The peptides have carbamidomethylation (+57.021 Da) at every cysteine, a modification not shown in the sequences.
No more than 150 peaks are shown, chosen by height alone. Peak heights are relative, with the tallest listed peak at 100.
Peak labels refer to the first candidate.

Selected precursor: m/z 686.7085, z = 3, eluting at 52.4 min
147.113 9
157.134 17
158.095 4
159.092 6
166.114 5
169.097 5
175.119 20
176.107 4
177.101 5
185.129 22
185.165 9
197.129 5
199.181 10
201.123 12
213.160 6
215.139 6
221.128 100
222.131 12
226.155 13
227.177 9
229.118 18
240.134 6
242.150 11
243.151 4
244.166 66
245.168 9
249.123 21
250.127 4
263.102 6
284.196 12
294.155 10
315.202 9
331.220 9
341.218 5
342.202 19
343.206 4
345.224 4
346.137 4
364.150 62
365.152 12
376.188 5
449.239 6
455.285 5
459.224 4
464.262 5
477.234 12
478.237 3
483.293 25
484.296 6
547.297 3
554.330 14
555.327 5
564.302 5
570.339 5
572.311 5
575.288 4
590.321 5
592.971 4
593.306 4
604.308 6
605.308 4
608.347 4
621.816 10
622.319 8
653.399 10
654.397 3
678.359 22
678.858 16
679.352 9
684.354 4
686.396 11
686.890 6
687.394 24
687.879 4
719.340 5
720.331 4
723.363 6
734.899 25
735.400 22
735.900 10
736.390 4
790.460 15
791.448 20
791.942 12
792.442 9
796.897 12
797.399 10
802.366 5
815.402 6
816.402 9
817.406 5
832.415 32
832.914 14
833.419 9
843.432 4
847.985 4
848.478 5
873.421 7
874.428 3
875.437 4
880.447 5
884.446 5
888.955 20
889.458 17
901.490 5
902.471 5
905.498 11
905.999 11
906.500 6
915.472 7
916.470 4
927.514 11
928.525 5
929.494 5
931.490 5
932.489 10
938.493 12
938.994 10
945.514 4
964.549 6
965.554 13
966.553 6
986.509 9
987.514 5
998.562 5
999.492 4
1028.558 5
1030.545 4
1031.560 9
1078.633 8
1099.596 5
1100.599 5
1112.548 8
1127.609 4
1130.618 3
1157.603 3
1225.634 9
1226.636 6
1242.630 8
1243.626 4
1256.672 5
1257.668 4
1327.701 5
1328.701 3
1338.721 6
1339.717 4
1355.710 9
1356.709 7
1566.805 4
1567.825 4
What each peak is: 147.113 is y1 +K | 244.166 is y2 +P | 315.202 is y3 +A | 483.293 is y5 +PA | 242.150 is y5²⁺ | 554.330 is y6 +A | 653.399 is y7 +V | 790.460 is y8 +H | 927.514 is y9 +H | 464.262 is y9²⁺ | 998.562 is y10 +A | 1127.609 is y11 +E | 564.302 is y11²⁺ | 1242.630 is y12 +D | 621.816 is y12²⁺ | 1355.710 is y13 +L | 678.359 is y13²⁺ | 734.899 is y14²⁺ +I | 791.448 is y15²⁺ +L | 847.985 is y16²⁺ +L | 905.498 is y17²⁺ +D | 249.123 is b2 +TF | 364.150 is b3 +D | 477.234 is b4 +L | 590.321 is b5 +L | 226.155 is y2-H2O | 346.137 is b3-H2O | 459.224 is b4-H2O | 572.311 is b5-H2O | 221.128 is a2 | 449.239 is a4 | 169.097 is int. AP | 199.181 is int. LL-CO | 201.123 is int. DL-CO | 227.177 is int. LL | 229.118 is int. DL | 240.134 is int. APA | 263.102 is int. FD | 342.202 is int. DLL | 376.188 is int. FDL | 455.285 is int. DLLI | 222.131 is a2 isotope | 245.168 is y2 isotope | 250.127 is b2 isotope | 343.206 is int. DLL isotope | 365.152 is b3 isotope | 478.237 is b4 isotope | 484.296 is y5 isotope | 622.319 is y12²⁺ isotope | 654.397 is y7 isotope | 678.858 is y13²⁺ isotope | 735.400 is y14²⁺ isotope | 735.900 is y14²⁺ 2nd isotope | 905.999 is y17²⁺ isotope | 906.500 is y17²⁺ 2nd isotope | 928.525 is y9 isotope | 1243.626 is y12 isotope | 1356.709 is y13 isotope
Best candidate: TFDLLILDEAHHVAPAAPK
How sure: almost certain, 99%
Elemental formula: C95H148N24O27; Backbone bonds with an ion: 16 of 18; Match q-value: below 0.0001; From protein: Helicase (FRAAL0248, Q0RU19); Protein positions: 318-336; Protein's organism: Frankia alni; Observed mass: 2057.104 Da

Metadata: Sample origin: Frankia alni ACN14a. Conditions of this sample: strain: ACN14a. The proteins were cleaved with trypsin. MS used: Q Exactive.